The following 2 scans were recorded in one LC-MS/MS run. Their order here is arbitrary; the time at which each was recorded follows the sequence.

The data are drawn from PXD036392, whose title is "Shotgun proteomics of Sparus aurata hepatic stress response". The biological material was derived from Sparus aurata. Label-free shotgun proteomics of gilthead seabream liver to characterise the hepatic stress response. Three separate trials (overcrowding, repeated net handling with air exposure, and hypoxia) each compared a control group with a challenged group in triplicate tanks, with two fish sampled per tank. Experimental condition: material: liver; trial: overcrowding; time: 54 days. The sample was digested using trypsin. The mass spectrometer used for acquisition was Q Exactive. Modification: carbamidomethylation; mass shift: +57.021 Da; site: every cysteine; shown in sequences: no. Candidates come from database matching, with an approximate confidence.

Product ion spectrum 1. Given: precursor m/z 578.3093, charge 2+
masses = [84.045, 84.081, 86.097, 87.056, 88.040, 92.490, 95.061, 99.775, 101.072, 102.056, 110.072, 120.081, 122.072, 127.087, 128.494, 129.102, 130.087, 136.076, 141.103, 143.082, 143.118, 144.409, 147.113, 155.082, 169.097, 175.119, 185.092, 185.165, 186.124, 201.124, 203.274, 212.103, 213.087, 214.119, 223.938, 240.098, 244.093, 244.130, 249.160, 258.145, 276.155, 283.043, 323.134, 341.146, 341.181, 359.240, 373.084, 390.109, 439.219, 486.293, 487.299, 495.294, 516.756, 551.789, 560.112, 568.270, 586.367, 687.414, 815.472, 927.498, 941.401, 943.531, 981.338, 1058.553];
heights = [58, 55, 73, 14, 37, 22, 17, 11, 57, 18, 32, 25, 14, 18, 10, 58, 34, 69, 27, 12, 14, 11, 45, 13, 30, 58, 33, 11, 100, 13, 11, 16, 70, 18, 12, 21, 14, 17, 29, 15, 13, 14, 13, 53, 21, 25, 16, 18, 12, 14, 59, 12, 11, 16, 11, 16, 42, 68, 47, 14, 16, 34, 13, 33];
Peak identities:
m/z 175.119: y(1)
m/z 359.240: y(3)
m/z 487.299: y(4)
m/z 586.367: y(5)
m/z 687.414: y(6)
m/z 815.472: y(7)
m/z 943.531: y(8)
m/z 1058.553: y(9)
m/z 213.087: b(2)
m/z 341.146: b(3)
m/z 323.134: b(3)-H2O
m/z 185.092: a(2)
m/z 84.045: Imm-Q-NH3
m/z 86.097: Imm-L/I
m/z 88.040: Imm-D
m/z 101.072: Imm-Q
Proposed peptides:
* PDQQTVQALR | 99%
Elution time: 30.5 minutes

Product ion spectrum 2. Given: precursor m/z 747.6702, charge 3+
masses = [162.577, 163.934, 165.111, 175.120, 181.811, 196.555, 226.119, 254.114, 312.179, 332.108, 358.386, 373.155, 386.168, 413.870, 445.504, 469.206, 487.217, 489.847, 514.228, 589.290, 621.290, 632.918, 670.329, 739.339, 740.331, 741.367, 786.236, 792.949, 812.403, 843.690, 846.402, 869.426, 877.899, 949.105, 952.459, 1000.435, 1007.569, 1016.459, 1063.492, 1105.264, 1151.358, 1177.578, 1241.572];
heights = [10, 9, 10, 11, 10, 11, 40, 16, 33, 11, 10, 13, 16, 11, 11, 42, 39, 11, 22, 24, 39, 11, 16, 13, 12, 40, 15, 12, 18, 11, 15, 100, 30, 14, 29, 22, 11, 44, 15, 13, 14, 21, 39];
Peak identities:
m/z 175.120: y(1)
m/z 312.179: y(2)
m/z 670.329: y(5)
m/z 741.367: y(6)
m/z 812.403: y(7)
m/z 869.426: y(8)
m/z 1016.459: y(9)
m/z 1241.572: y(11)
m/z 621.290: y(11)²⁺
m/z 877.899: y(16)²⁺
m/z 386.168: b(4)
m/z 487.217: b(5)
m/z 1000.435: b(10)
m/z 952.459: y(9)-CH4SO
m/z 1177.578: y(11)-CH4SO
m/z 589.290: y(11)-CH4SO²⁺
m/z 254.114: b(3)-H2O
m/z 469.206: b(5)-H2O
m/z 226.119: int(PQ)
m/z 373.155: int(PQM[Oxidation])
m/z 514.228: int(PSSQN)
Proposed peptides:
* PSSNTPSSQNPQM[Oxidation]GAATQEHR | 95%
Elution time: 19.3 minutes